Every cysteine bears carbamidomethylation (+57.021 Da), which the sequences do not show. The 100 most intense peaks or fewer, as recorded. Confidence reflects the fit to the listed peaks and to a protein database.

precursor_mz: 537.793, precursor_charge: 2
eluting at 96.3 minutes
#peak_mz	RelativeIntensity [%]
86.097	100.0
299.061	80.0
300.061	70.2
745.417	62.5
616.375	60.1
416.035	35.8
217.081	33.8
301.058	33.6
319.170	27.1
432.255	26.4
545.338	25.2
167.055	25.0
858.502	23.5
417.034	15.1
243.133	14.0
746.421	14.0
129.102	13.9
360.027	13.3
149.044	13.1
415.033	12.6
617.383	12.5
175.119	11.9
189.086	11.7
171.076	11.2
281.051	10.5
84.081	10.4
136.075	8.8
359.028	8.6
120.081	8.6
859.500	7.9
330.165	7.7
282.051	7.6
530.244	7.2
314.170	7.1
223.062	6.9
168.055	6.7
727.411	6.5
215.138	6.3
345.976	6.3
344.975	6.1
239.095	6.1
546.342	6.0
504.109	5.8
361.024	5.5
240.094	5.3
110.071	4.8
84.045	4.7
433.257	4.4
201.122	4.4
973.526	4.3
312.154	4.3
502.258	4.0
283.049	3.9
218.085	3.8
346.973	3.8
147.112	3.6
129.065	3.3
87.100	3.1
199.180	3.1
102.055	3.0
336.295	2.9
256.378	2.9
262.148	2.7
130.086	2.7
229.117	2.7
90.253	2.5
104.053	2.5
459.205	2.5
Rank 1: TDIEALLGSR (99%)
Elemental formula: C45H79N13O17
Calculated mass: 1073.5717 Da
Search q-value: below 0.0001
Protein: GTPase Era (era, A0ABM5LYY4)
Location: 262-271
Species: Bacillus atrophaeus
Measured neutral mass: 1073.571 Da
Order taken from the database: none
Interpreted peaks:
imm E-H2O 84.045
imm L/I 86.097
imm L/I+i 87.100
imm E 102.055
y1 175.119
a2 189.086
int DI-CO 201.122
int IE-CO 215.138
b2 217.081
b2+i 218.085
int DI 229.117
int IE 243.133
y2 262.148
b3-H2O 312.154
int IEA 314.170
y3 319.170
b3 330.165
y4 432.255
y4+i 433.257
b4 459.205
b5 530.244
y5 545.338
y5+i 546.342
y6 616.375
y6+i 617.383
y7-H2O 727.411
y7 745.417
y7+i 746.421
y8 858.502
y8+i 859.500
y9 973.526

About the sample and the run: This sample is of Bacillus atrophaeus ATCC 9372 origin. Sample details: strain: ATCC 9372; material: spores; extract: SDS-PAGE single band, trypsin digest. Digestion enzyme: trypsin. The mass spectrometer used for acquisition was Q Exactive HF.